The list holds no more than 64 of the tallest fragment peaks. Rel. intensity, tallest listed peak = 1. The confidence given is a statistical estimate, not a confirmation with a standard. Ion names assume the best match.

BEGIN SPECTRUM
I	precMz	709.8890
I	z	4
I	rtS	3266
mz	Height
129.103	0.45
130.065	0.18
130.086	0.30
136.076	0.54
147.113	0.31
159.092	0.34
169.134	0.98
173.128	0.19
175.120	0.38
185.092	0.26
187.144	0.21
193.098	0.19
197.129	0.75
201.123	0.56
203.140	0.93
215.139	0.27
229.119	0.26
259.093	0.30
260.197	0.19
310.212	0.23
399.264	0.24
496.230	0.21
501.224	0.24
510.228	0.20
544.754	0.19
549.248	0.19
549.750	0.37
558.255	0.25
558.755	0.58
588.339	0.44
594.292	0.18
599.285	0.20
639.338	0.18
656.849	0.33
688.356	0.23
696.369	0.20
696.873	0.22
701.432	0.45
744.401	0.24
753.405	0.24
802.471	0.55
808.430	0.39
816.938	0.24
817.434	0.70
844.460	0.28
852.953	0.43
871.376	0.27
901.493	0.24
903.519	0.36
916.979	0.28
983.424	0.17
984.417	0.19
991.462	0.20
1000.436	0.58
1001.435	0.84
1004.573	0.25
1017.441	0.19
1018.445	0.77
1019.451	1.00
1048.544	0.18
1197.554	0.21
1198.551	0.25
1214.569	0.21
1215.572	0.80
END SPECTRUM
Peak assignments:
ion	m/z
y1-H2O	129.103
y1-NH3	130.086
y1	147.113
a2	201.123
b2	229.119
y2	260.197
y5	588.339
b12-NH3 2+	688.356
y6	701.432
b13-H2O 2+	744.401
b13 2+	753.405
y7	802.471
b7	808.430
b14 2+	817.434
b15 2+	852.953
y8	903.519
b16 2+	916.979
y9	1004.573
Match: EVLSHLQ[Deamidated]AQ[Deamidated]RVELQAQTTTLEQAIK
Posterior probability: 70%
Other possibilities: EVLSHLQ[Deamidated]AQRVELQ[Deamidated]AQTTTLEQAIK (20%)
The peaks do not settle the modification site.
Protein's organism: Homo sapiens | Neutral mass: 2835.527 Da

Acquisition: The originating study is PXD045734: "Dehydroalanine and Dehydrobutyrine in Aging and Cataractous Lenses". The analysed material came from Homo sapiens. Recorded for this sample: material: lens fiber cells; extract: urea-insoluble fraction; lens region: cortex. Digestion was done with trypsin. Instrument = Q Exactive; fragmentation = HCD.